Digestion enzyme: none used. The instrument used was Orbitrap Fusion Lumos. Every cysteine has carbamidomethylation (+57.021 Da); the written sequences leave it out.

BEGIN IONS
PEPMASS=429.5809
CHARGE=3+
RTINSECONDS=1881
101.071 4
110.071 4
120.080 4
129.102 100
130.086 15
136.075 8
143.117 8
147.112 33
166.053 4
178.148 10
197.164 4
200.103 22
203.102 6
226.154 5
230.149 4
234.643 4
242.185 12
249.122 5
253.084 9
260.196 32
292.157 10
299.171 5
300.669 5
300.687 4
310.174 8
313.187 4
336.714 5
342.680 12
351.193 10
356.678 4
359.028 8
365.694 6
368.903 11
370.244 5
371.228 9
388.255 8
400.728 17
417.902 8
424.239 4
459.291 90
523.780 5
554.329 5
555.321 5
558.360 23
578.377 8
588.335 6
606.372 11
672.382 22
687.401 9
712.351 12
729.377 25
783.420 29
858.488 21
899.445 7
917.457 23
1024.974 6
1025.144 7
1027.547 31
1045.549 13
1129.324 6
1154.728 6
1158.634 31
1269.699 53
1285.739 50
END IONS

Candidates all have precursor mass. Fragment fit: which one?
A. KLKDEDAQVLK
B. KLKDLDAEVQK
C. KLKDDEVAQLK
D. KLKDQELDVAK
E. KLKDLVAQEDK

Answer: C

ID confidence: 99%
Marked peaks:
101.071 imm(Q)
129.102 y(1)-H2O
130.086 y(1)-NH3
147.112 y(1)
200.103 internal AQ
230.149 y(4)++
234.643 b(4)-NH3++
242.185 b(2)
260.196 y(2)
292.157 b(5)-NH3++
299.171 internal VAQ
300.669 b(5)++
313.187 internal AQL
356.678 b(6)-NH3++
370.244 y(3)-H2O
371.228 y(3)-NH3
388.255 y(3)
459.291 y(4)
558.360 y(5)
687.401 y(6)
712.351 b(6)-NH3
729.377 b(6)
899.445 y(8)-H2O
917.457 y(8)
1027.547 b(9)
1045.549 y(9)
1158.634 y(10)